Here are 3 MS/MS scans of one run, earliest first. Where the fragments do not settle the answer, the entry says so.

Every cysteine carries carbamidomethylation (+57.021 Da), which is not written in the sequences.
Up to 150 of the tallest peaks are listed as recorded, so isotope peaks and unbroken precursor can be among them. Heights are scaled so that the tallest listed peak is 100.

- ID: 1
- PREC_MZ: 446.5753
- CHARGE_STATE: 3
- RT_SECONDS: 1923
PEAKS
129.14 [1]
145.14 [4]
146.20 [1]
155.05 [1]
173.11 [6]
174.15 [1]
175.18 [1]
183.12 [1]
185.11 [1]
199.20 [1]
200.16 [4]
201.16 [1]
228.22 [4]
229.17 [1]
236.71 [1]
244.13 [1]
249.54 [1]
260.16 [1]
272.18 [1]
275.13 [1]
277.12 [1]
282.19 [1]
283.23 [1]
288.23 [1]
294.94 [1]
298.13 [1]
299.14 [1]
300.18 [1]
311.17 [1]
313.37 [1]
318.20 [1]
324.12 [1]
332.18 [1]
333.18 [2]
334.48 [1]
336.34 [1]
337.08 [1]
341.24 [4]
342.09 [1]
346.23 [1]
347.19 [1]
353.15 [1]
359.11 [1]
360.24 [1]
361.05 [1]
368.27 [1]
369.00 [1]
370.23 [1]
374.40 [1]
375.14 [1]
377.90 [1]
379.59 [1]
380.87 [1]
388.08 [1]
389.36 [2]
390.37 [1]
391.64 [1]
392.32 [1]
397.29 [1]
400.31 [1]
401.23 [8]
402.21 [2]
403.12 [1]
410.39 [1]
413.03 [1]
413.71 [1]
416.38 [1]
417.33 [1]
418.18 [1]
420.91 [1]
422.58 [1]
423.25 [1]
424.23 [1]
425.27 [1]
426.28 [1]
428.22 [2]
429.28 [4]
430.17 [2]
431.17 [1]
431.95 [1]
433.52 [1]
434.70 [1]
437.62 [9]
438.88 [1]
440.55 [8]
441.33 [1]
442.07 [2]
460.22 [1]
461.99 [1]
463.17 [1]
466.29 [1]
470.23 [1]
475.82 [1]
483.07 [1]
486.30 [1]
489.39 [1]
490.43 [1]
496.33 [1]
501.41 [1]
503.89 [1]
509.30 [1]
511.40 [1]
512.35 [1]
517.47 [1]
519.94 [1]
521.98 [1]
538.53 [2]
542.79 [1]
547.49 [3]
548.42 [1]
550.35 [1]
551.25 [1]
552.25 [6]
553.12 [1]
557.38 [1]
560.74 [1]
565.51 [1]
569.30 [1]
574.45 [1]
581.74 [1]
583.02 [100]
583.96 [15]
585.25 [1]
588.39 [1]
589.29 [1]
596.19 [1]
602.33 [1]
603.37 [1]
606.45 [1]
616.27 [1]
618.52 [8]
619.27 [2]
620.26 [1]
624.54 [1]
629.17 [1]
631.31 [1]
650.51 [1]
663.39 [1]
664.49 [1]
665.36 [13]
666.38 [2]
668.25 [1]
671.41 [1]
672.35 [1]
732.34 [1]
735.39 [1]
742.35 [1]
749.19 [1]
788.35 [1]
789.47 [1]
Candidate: none found

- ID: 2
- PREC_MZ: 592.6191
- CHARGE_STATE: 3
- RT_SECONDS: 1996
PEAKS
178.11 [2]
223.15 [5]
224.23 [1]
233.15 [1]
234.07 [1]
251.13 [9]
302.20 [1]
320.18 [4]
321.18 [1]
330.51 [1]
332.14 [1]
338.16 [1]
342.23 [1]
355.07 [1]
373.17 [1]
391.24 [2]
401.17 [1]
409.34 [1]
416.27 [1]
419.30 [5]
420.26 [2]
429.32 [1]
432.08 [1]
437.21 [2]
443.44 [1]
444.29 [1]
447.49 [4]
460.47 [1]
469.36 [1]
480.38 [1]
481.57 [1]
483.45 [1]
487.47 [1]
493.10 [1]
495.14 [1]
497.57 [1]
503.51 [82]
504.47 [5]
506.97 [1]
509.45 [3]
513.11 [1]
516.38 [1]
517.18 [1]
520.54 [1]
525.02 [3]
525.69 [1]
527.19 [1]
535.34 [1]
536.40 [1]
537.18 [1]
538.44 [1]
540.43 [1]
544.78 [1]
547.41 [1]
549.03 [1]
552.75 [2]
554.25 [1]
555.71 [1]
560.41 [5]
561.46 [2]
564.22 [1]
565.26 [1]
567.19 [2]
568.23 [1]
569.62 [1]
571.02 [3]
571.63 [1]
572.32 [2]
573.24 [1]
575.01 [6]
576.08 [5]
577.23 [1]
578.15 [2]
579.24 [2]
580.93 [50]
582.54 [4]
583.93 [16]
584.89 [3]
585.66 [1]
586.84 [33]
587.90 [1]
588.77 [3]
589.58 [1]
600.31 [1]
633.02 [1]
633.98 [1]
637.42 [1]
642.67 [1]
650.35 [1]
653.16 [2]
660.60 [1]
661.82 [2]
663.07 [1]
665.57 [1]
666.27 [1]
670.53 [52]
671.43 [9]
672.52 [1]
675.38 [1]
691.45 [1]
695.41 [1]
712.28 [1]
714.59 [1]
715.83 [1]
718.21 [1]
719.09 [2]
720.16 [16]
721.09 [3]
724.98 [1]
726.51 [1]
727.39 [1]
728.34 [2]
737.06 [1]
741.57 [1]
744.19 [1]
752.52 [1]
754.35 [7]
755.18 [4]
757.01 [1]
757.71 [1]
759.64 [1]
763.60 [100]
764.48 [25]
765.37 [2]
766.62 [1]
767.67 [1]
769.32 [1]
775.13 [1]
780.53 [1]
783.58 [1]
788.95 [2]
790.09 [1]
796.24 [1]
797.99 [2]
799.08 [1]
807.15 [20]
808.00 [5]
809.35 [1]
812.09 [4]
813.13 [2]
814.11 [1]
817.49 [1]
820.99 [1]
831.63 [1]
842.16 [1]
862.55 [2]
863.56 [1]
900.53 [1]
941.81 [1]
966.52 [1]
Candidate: YSSVYGASVSDEDLKR - high, 98%
Error: -1.1 ppm
Order not fixed by the main ion series: S8-V9, S10-R16
Peak identities: 862.55 (y7) | 525.02 (y9++) | 560.41 (y10++) | 588.77 (y11++) | 670.53 (y12++) | 447.49 (y12+++) | 720.16 (y13++) | 763.60 (y14++) | 509.45 (y14+++) | 807.15 (y15++) | 251.13 (b2) | 754.35 (y14-H2O++) | 503.51 (y14-H2O+++) | 320.18 (b3-H2O) | 419.30 (b4-H2O) | 223.15 (a2) | 586.84 (precursor-H2O+++) | 420.26 (b4-H2O iso1) | 863.56 (y7 iso1)

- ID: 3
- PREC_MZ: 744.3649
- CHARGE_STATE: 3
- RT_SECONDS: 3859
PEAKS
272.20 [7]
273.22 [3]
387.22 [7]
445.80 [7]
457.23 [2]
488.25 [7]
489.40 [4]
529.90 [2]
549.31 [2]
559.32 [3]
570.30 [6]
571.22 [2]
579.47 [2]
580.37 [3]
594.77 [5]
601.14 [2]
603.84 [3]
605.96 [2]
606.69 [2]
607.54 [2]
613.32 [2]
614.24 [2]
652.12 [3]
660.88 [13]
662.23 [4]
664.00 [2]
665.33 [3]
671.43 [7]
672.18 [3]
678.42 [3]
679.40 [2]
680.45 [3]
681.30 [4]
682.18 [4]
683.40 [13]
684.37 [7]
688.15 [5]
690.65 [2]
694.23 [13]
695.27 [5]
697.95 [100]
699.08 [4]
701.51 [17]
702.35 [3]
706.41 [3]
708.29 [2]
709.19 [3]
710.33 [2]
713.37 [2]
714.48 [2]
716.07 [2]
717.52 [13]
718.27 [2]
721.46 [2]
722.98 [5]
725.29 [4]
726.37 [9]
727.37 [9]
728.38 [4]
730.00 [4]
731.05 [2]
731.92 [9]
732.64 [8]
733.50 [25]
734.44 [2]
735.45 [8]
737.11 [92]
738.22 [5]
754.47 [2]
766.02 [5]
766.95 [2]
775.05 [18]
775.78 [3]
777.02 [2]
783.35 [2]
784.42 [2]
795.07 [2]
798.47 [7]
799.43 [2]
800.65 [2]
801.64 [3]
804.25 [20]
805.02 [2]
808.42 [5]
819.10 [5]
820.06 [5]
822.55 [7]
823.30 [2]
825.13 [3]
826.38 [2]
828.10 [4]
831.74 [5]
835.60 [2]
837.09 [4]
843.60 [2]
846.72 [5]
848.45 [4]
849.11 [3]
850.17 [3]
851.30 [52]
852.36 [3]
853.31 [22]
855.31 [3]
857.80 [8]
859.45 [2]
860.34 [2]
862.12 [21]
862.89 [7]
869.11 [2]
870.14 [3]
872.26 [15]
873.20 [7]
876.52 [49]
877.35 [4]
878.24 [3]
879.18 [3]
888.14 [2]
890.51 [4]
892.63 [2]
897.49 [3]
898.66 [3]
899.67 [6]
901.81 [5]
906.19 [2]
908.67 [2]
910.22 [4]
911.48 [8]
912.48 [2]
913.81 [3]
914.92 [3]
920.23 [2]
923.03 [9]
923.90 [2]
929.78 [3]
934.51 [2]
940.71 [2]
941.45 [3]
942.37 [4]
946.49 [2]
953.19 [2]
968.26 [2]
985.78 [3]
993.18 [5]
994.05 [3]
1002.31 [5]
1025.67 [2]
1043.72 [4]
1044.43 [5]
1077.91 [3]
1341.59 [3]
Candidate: VEVEILDLNDNSPSFATPDR - high, 99%
Error: -1.1 ppm
Order not fixed by the main ion series: V1-E4, D10-S12, P13-S14, P18-R20
Peak identities: 387.22 (y3) | 488.25 (y4) | 559.32 (y5) | 706.41 (y6) | 890.51 (y8) | 660.88 (y12++) | 717.52 (y13++) | 775.05 (y14++) | 457.23 (b4) | 570.30 (b5) | 683.40 (b6) | 798.47 (b7) | 911.48 (b8) | 1025.67 (b9) | 1341.59 (b12) | 923.03 (b17++) | 872.26 (b16++ or y8-H2O) | 571.22 (b5 iso1) | 684.37 (b6 iso1) | 799.43 (b7 iso1) | 912.48 (b8 iso1)

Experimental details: The sample comes from Mus musculus. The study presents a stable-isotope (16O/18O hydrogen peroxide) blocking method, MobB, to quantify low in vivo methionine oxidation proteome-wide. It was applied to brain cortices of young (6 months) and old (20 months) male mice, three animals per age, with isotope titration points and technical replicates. Experimental condition: strain: C57BL/6; material: brain cortex. enzyme=trypsin. Spectra from Orbitrap Fusion Lumos, fragmentation method CID. The fragment scans are low resolution (about ±0.5 m/z).